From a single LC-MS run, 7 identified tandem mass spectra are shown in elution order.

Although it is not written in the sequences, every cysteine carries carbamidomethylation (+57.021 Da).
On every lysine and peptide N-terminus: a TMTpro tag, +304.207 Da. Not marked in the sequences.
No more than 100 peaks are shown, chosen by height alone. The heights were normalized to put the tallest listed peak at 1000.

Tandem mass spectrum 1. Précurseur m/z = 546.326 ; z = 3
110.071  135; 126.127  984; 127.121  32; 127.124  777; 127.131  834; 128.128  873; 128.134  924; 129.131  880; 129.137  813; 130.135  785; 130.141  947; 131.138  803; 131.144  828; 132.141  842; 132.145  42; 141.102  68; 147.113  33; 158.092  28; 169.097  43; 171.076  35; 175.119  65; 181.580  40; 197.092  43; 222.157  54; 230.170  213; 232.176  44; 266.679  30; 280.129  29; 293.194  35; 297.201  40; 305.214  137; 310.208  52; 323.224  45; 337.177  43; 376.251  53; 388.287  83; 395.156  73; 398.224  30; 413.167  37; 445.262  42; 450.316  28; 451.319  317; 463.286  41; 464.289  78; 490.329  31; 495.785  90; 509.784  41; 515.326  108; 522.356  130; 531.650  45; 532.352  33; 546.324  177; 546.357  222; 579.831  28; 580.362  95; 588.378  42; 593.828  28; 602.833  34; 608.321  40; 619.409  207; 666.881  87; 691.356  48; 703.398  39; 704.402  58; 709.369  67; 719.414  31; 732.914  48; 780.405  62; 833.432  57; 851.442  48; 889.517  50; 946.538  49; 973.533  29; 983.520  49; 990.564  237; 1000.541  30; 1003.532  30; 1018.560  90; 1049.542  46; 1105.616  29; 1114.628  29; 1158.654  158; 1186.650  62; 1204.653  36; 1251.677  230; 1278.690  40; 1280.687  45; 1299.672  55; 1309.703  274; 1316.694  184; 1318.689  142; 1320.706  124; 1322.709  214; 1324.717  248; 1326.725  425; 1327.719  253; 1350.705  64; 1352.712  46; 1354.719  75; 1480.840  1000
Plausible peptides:
- ARPGSGSTPAK [98%]
Peak identities: tag reporter (126.127), tag reporter (127.121), tag reporter (127.124), tag reporter (127.131), tag reporter (128.128), tag reporter (128.134), tag reporter (129.131), tag reporter (129.137), tag reporter (130.135), tag reporter (130.141), tag reporter (131.138), tag reporter (131.144), tag reporter (132.141), tag reporter (132.145), b(2)^2 (266.679), whole tag (305.214), y(3)^2 (310.208), b(1) (376.251), y(1) (451.319), y(8)-H2O^2 (495.785), b(8)^2 (509.784), b(2)-NH3 (515.326), y(2) (522.356), b(2) (532.352), parent^3 (546.324), b(10)^2 (593.828), y(3) (619.409), a(8) (990.564), b(8)-H2O (1000.541), b(8) (1018.560), y(9) (1105.616), a(10) (1158.654), b(10) (1186.650)
Probably mixed in: SESTAAAEHK (3+, m/z 546.97): y(2) (588.378), b(3) (608.321), b(4) (709.369), b(5) (780.405), b(6) (851.442)

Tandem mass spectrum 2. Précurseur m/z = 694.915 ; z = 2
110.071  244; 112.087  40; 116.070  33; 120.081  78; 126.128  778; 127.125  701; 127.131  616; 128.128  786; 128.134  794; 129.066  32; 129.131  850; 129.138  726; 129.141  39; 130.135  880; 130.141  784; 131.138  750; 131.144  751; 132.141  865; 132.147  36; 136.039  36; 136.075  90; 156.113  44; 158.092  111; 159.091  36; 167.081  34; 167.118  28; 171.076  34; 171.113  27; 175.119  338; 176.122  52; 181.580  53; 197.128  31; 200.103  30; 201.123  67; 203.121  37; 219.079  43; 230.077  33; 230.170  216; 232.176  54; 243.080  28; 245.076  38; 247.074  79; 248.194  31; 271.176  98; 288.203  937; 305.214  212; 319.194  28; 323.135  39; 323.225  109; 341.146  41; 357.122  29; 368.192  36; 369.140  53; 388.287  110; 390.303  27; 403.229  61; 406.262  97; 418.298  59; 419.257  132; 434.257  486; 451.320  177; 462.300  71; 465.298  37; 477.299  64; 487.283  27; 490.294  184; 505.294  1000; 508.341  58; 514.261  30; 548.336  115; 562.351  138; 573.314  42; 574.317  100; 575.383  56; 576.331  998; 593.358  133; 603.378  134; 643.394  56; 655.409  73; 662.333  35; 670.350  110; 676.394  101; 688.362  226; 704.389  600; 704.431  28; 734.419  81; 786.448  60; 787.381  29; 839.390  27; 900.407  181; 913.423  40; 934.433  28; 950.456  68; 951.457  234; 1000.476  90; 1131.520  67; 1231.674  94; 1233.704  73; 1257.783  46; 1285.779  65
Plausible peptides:
- NAIMFGK [90%]
Peak identities: imm F (120.081), tag reporter (126.128), tag reporter (127.125), tag reporter (127.131), tag reporter (128.128), tag reporter (128.134), tag reporter (129.131), tag reporter (129.138), tag reporter (129.141), tag reporter (130.135), tag reporter (130.141), tag reporter (131.138), tag reporter (131.144), tag reporter (132.141), tag reporter (132.147), whole tag (305.214), b(1) (419.257), y(1) (451.320), a(2) (462.300), b(2) (490.294), y(2) (508.341), a(3) (575.383), b(3) (603.378), y(3) (655.409), b(4) (734.419), y(4) (786.448)

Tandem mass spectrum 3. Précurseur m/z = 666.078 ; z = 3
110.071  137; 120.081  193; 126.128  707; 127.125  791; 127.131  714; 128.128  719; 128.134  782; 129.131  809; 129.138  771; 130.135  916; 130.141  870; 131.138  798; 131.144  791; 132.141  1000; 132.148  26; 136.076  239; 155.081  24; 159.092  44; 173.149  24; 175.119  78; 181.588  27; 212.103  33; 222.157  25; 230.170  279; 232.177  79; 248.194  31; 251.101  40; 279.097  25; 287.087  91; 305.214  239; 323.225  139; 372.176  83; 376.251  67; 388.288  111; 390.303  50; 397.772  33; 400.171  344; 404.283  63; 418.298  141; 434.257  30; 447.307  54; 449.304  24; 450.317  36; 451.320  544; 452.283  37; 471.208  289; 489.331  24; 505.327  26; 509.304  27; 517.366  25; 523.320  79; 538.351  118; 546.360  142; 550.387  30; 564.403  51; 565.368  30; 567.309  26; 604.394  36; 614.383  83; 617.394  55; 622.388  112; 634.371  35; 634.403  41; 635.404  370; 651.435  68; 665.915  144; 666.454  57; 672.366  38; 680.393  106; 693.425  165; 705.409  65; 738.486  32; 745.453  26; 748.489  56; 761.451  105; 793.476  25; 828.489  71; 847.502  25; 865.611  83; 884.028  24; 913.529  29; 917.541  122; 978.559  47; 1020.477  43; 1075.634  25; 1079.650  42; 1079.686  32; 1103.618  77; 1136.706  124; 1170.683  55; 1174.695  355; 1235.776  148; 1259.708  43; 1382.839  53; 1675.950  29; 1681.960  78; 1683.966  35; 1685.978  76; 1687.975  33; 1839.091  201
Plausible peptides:
- KGVWGVFYK [99%]
Peak identities: imm F (120.081), tag reporter (126.128), tag reporter (127.125), tag reporter (127.131), tag reporter (128.128), tag reporter (128.134), tag reporter (129.131), tag reporter (129.138), tag reporter (130.135), tag reporter (130.141), tag reporter (131.138), tag reporter (131.144), tag reporter (132.141), tag reporter (132.148), imm Y (136.076), imm W (159.092), whole tag (305.214), b(2)^2 (397.772), b(3)^2 (447.307), y(1) (451.320), y(2) (614.383), y(3) (761.451), a(3) (865.611), y(5) (917.541), b(4) (1079.686), y(6) (1103.618), b(5) (1136.706), b(6) (1235.776), y(8) (1259.708), b(7) (1382.839)

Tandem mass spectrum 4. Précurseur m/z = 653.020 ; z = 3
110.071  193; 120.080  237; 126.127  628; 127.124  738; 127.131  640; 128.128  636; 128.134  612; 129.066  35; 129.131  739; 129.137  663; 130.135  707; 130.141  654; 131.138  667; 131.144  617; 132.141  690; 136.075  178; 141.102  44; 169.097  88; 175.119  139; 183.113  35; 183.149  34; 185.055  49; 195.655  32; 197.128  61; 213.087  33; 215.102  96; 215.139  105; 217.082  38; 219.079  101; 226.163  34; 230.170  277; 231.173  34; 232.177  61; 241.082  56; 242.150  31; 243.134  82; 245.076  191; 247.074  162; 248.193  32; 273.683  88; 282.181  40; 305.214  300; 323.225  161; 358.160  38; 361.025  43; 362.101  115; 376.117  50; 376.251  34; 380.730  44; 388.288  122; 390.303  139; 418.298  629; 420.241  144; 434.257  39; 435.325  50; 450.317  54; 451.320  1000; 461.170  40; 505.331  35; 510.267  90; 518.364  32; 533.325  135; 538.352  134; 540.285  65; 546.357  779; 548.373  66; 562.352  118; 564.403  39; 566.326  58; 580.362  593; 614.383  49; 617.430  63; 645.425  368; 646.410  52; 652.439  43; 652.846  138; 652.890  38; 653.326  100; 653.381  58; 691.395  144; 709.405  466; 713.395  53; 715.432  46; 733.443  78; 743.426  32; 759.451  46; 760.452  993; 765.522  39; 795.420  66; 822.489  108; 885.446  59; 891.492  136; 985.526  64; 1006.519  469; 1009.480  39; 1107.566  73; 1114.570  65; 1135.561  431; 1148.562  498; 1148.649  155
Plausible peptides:
- LQVDMDELEEK [99%]
Peak identities: tag reporter (126.127), tag reporter (127.124), tag reporter (127.131), tag reporter (128.128), tag reporter (128.134), tag reporter (129.131), tag reporter (129.137), tag reporter (130.135), tag reporter (130.141), tag reporter (131.138), tag reporter (131.144), tag reporter (132.141), int. VD (215.102), int. EL-CO (215.139), int. DE-CO (217.082), int. DM-CO (219.079), y(1)^2 (226.163), int. EL (243.134), int. DE (245.076), int. DM (247.074), whole tag (305.214), int. DEL (358.160), int. DMD (362.101), int. MDE (376.117), a(1) (390.303), b(1) (418.298), y(1) (451.320), int. VDMD (461.170), a(2) (518.364), b(2) (546.357), y(2)-H2O (562.352), y(2) (580.362), a(3) (617.430), b(3) (645.425), y(3)-H2O (691.395), y(3) (709.405), b(4)-NH3 (743.426), b(4) (760.452), y(4) (822.489), b(5) (891.492), b(6) (1006.519), a(7) (1107.566), b(7) (1135.561)

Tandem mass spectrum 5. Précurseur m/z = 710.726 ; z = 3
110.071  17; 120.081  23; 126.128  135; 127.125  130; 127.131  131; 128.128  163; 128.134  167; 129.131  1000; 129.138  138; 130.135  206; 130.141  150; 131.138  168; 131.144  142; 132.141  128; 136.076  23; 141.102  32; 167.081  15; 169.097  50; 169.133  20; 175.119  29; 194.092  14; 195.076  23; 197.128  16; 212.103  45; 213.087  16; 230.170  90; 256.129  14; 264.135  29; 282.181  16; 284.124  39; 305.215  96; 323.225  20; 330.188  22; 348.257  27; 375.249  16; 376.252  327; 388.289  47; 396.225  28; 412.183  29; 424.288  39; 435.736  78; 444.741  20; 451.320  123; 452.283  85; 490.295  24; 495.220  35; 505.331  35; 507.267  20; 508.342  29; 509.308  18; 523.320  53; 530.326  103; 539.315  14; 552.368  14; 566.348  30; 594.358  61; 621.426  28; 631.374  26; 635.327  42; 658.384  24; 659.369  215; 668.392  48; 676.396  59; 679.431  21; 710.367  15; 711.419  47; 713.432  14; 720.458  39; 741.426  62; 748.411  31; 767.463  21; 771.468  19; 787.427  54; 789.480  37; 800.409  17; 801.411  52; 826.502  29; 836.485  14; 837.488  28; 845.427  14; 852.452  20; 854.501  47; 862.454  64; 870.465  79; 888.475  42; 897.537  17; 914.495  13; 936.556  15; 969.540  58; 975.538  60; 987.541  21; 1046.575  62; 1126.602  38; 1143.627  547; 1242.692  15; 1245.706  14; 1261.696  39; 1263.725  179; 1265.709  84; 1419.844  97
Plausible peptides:
- APGEQTVPALNLQNAFR [99%]
Peak identities: imm F (120.081), tag reporter (126.128), tag reporter (127.125), tag reporter (127.131), tag reporter (128.128), tag reporter (128.134), tag reporter (129.131), tag reporter (129.138), tag reporter (130.135), tag reporter (130.141), tag reporter (131.138), tag reporter (131.144), tag reporter (132.141), int. PA-CO (141.102), int. PA (169.097), int. VP-CO (169.133), y(1) (175.119), int. VP (197.128), int. PAL (282.181), int. PGE (284.124), whole tag (305.215), a(1) (348.257), b(1) (376.252), int. PALN (396.225), int. PGEQ (412.183), y(4) (507.267), int. PALNL (509.308), b(3) (530.326), a(4) (631.374), y(5) (635.327), b(4) (659.369), y(6) (748.411), b(5) (787.427), y(7)-NH3 (845.427), y(7) (862.454), b(6)-H2O (870.465), b(6) (888.475), b(7)-H2O (969.540), y(8) (975.538), b(7) (987.541), y(9) (1046.575), y(10)-NH3 (1126.602), y(10) (1143.627), y(11) (1242.692)
Probably mixed in: FAAFIDK (2+, m/z 710.43): y(1) (451.320), b(2) (523.320), y(2) (566.348), b(3) (594.358), y(3) (679.431), b(4) (741.426), y(4) (826.502), y(5) (897.537)

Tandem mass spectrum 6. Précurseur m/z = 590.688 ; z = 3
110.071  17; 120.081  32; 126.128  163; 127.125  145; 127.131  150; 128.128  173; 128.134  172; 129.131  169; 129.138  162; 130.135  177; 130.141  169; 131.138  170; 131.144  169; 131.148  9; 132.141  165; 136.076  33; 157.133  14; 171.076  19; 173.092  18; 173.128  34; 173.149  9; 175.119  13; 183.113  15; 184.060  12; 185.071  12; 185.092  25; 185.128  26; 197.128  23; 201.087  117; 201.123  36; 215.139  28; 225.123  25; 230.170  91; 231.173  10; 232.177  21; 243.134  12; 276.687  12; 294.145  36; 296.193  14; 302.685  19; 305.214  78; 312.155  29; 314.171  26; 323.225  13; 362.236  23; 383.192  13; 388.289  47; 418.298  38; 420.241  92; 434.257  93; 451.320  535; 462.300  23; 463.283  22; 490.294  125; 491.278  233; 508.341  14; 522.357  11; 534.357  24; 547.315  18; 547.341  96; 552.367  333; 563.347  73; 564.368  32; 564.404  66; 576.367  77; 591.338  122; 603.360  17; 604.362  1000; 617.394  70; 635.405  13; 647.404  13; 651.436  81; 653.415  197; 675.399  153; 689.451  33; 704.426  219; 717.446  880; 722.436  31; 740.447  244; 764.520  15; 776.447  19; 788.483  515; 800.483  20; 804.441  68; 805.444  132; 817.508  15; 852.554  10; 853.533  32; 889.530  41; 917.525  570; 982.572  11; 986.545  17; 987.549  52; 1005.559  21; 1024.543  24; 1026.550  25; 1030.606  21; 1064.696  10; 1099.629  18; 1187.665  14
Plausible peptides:
- DALLAELSTTK [99%]
Peak identities: tag reporter (126.128), tag reporter (127.125), tag reporter (127.131), tag reporter (128.128), tag reporter (128.134), tag reporter (129.131), tag reporter (129.138), tag reporter (130.135), tag reporter (130.141), tag reporter (131.138), tag reporter (131.144), tag reporter (131.148), tag reporter (132.141), int. AL-CO (157.133), int. AE-CO (173.092), int. LS-CO (173.128), int. LS-H2O (183.113), int. AL (185.128), int. AE (201.087), int. LS (201.123), int. EL-CO (215.139), int. EL-H2O (225.123), int. EL (243.134), y(2)^2 (276.687), whole tag (305.214), int. LAE (314.171), b(1) (420.241), y(1) (451.320), a(2) (463.283), b(2) (491.278), y(2)-H2O (534.357), y(2) (552.367), a(3) (576.367), b(3) (604.362), y(3)-H2O (635.405), y(3) (653.415), a(4) (689.451), b(4) (717.446), y(4)-H2O (722.436), y(4) (740.447), b(5) (788.483), y(5) (853.533), a(6) (889.530), b(6) (917.525), y(6) (982.572), b(7) (1030.606), b(8)-H2O (1099.629)

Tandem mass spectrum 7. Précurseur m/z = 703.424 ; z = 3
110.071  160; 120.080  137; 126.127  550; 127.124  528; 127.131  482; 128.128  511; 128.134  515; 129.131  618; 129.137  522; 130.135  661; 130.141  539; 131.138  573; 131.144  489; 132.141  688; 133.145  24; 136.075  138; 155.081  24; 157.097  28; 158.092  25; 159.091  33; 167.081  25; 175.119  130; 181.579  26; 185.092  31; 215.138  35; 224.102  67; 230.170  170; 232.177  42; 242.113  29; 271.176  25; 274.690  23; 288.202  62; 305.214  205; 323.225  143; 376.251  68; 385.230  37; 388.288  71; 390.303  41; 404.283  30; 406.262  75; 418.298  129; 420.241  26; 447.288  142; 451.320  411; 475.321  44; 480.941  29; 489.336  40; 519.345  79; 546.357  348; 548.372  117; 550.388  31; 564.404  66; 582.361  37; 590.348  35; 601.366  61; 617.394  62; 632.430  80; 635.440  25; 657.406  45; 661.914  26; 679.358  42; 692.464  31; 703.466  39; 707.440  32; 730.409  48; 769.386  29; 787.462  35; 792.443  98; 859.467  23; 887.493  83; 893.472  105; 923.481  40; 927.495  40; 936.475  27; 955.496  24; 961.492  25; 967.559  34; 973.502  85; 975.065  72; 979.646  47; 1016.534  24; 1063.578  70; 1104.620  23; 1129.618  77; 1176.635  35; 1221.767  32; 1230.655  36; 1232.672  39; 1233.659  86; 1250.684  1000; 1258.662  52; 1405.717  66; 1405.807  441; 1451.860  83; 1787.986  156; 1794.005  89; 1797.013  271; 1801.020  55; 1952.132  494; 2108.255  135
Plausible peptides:
- IKELETEIQQLR [90%]
Peak identities: tag reporter (126.127), tag reporter (127.124), tag reporter (127.131), tag reporter (128.128), tag reporter (128.134), tag reporter (129.131), tag reporter (129.137), tag reporter (130.135), tag reporter (130.141), tag reporter (131.138), tag reporter (131.144), tag reporter (132.141), tag reporter (133.145), y(1)-NH3 (158.092), y(1) (175.119), y(2)-NH3 (271.176), y(2) (288.202), whole tag (305.214), a(1) (390.303), b(1) (418.298), y(5) (657.406), b(6)^2 (661.914), y(7) (887.493), b(3) (979.646), y(8) (1016.534), y(9) (1129.618), b(5) (1221.767), y(10) (1258.662), b(7) (1451.860), parent (2108.255)
Probably mixed in: AAVPSGASTGIYEALELR (3+, m/z 703.72): b(2) (447.288), b(3) (546.357), y(5) (601.366), y(6) (730.409), b(6) (787.462), y(7) (893.472), y(9) (1063.578)

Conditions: Taxonomy: Mus musculus. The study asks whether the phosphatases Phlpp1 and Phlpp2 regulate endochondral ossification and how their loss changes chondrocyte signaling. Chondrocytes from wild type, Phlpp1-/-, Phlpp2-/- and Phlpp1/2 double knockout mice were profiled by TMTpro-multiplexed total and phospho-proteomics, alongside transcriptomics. Experimental condition: material: chondrocytes; extract: total protein (unenriched); fraction: 07. Proteins were digested with trypsin. Run on Orbitrap Fusion Lumos.